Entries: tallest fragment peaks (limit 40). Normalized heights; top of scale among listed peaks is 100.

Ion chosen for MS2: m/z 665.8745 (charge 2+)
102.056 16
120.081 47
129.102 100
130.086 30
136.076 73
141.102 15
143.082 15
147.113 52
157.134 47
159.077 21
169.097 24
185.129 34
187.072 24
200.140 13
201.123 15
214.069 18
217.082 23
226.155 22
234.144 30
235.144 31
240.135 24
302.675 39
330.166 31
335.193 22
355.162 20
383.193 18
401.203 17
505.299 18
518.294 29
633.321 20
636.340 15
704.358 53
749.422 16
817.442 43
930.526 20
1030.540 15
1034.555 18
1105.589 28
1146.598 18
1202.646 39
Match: no peptide assigned
Neutral mass: 1329.734 Da

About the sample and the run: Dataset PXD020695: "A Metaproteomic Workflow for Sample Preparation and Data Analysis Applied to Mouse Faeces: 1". Recorded for this sample: organism: mouse gut metagenome; material: faeces. Proteolysis was carried out with trypsin. Fragment spectra were generated by HCD and measured on Q Exactive HF.